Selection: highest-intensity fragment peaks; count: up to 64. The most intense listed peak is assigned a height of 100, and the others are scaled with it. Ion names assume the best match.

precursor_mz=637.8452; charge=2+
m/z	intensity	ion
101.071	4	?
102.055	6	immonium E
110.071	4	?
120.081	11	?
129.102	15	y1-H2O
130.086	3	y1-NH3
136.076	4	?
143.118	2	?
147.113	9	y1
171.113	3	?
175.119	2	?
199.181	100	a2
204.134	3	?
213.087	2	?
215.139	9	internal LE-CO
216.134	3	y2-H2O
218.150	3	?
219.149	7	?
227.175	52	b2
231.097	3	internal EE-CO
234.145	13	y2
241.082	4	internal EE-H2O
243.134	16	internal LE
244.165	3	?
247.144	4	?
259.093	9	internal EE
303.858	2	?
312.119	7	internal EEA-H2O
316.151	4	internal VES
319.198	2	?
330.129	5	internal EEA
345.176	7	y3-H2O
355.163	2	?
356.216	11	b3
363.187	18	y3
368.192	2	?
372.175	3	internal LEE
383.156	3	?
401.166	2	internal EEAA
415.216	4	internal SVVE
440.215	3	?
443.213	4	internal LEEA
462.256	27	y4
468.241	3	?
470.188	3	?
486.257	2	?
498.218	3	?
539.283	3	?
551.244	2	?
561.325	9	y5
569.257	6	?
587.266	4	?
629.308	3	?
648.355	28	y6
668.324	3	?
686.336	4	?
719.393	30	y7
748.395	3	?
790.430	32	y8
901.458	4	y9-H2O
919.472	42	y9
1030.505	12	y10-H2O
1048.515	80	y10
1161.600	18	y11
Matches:
  ILEEAASVVESK: confident
Mods: none
Elemental formula: C55H95N13O21
Matched intensity: 85%
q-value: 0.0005
From protein: Putative SNF7 protein (cdvB-like, A0A2K5ASM5)
Species: Candidatus Nitrosocaldus
Residues the ladder does not order: none

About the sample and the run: Sample source (organism): Candidatus Nitrosocaldus cavascurensis. Sample details: material: cell membrane fraction; medium: freshwater medium with 1 mM ammonium chloride and 1 mM pyruvate; setting: bioreactor batch culture at 68 °C, pH 7.0; extract: n-dodecyl-beta-D-maltoside solubilized membrane proteins, blue-native PAGE gel bands. Proteolysis was carried out with trypsin. Measurements were performed with Q Exactive HF as the instrument. Note that fragments of known charge are reported as if singly charged.